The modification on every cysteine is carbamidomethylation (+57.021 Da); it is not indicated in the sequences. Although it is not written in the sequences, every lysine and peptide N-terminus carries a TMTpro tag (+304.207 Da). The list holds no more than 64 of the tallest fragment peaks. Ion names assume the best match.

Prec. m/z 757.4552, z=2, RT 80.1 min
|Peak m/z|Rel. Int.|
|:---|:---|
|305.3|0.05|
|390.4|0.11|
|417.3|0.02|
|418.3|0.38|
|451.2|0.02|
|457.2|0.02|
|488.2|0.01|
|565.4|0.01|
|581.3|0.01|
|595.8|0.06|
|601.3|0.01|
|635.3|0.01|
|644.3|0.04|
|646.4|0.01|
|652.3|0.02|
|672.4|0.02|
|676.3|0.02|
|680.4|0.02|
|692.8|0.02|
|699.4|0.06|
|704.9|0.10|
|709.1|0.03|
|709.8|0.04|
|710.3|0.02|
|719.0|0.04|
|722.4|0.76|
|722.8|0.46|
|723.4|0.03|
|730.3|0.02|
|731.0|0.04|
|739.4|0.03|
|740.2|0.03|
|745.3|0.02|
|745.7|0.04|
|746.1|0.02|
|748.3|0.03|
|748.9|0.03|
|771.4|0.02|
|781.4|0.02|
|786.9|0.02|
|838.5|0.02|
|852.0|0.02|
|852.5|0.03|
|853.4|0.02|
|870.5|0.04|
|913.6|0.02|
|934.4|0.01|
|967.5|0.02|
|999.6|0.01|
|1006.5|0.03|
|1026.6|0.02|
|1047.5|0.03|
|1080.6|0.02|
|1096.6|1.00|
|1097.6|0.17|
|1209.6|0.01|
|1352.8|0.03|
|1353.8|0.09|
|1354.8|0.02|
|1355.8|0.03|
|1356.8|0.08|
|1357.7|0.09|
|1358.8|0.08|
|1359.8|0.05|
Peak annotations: 1096.6 y(11), 418.3 b(1), 390.4 a(1), 870.5 y(9), 644.3 b(3), 852.5 y(9)-H2O, 771.4 y(8), 672.4 y(7), 913.6 b(6), 1026.6 b(7), 853.4 y(9)-H2O iso1, 488.2 y(5)
Proposed peptide: IPEVVAIAGGQR
How sure: 99%
Runners-up: n/a
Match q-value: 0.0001 | Neutral mass: 1512.896 Da | Stretches of unproven order: P2-E3, A8-R12

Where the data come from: Source organism: Streptomyces formicae. Sample conditions: material: whole-cell biomass; medium: SFM agar; time: 5 days growth. Digestion protease: trypsin. Instrument used: Orbitrap Eclipse. Fragmentation used: CID. Fragment tolerance: 0.5 m/z.